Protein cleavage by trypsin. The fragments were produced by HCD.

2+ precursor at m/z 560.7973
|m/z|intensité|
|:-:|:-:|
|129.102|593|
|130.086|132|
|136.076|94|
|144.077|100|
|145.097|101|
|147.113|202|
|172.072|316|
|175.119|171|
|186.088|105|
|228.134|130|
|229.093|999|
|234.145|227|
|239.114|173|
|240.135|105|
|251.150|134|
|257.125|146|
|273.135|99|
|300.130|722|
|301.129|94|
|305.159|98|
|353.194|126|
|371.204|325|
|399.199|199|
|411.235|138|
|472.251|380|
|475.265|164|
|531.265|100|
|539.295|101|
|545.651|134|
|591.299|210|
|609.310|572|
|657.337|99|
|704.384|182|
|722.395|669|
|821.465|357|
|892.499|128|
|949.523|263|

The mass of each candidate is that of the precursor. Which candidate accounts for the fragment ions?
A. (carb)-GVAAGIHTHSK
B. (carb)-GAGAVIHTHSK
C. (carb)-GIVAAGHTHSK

(B)
Ion types: b and y; matched: 8 for A, 16 for B and 6 for C.

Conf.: 0.99
Identified fragments:
m/z 147.113: y1
m/z 234.145: y2
m/z 371.204: y3
m/z 472.251: y4
m/z 609.310: y5
m/z 305.159: y5²⁺
m/z 722.395: y6
m/z 821.465: y7
m/z 411.235: y7²⁺
m/z 892.499: y8
m/z 949.523: y9
m/z 475.265: y9²⁺
m/z 172.072: b2
m/z 229.093: b3
m/z 300.130: b4
m/z 399.199: b5
m/z 129.102: y1-H2O
m/z 130.086: y1-NH3
m/z 353.194: y3-H2O
m/z 591.299: y5-H2O
m/z 704.384: y6-H2O
m/z 144.077: a2
m/z 228.134: int GAV
m/z 239.114: int HT
m/z 251.150: int IH